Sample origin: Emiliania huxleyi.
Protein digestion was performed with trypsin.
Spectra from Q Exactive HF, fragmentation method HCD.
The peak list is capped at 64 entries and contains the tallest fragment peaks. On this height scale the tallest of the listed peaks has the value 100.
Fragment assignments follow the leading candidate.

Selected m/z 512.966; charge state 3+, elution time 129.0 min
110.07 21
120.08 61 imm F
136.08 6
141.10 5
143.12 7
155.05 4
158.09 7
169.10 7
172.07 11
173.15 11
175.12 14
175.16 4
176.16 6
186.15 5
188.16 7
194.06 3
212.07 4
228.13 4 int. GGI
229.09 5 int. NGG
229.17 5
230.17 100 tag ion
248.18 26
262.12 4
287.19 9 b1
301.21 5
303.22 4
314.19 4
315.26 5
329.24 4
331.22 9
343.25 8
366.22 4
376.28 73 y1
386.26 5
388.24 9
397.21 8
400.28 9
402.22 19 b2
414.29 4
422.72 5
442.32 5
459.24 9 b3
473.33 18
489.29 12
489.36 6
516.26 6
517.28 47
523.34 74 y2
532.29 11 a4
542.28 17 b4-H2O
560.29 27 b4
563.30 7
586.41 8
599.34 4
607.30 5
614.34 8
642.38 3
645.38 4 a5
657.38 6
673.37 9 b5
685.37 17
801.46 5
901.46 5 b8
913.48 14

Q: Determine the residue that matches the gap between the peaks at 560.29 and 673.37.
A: With a residue mass of 113.08, leucine or isoleucine (L/I) matches the gap of 113.08.

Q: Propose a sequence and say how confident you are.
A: [TMT6plex]-GDGTLNGGIFK[TMT6plex] [99%]

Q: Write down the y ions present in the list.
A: y1 and y2.

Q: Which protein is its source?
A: phosphoserine transaminase (EHUX00137_LOCUS9078, A0A7S3W4U6), residues 260 to 270; number of other genes with the same peptide: 2.